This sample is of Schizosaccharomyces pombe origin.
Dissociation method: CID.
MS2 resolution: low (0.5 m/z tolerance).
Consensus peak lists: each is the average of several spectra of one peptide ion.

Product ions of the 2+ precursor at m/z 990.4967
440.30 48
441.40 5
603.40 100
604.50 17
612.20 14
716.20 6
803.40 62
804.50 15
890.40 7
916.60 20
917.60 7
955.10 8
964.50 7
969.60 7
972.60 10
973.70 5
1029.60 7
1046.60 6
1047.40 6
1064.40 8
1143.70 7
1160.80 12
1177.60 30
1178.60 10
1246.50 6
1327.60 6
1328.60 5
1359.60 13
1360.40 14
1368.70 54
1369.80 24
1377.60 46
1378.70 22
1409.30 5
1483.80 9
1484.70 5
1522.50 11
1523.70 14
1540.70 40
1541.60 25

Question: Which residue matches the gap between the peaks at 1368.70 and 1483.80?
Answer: For a gap of 115.10, the match is aspartate (D), with residue mass 115.03.

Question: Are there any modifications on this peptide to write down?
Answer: No modifications to list.

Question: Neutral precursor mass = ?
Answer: 1978.979 Da; that is (m/z − 1.00728) times 2.

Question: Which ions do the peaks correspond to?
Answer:
- 603.40: y5+
- 803.40: y7+
- 1368.70: y12+
- 440.30: y4+
- 1377.60: b12+
- 1540.70: b13+
- 1177.60: b10+
- 1541.60: b13+ 13C
- 1369.80: y12+ 13C
- 1378.70: b12+ 13C
- 916.60: y8+
- 604.50: y5+ 13C
- 804.50: y7+ 13C
- 1523.70: b13-NH3+
- 612.20: b5+
- 1359.60: b12-H2O+
- 1178.60: b10+ 13C
- 1483.80: y13+
- 1064.40: b9+
- 1029.60: y9+
- 1143.70: y10+
- 917.60: y8+ 13C
- 1246.50: b11-H2O+
- 1484.70: y13+ 13C
- 441.40: y4+ 13C

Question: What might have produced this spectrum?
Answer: FEGYDPQNLISIYPPAR
Certainty: almost certain

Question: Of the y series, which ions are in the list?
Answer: y4, y5, y7, y8, y9, y10, y12 and y13.

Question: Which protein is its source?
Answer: Nucleoporin nup132 (nup132, Q9UTH0), residues 1105 to 1121.

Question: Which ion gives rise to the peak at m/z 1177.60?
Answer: What appears at m/z 1177.60 is b10+, namely the first 10 residues (FEGYDPQNLI), charge 1+.

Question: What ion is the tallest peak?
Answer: m/z 603.40 is labelled y5+, which refers to the last 5 residues (YPPAR), charge 1+.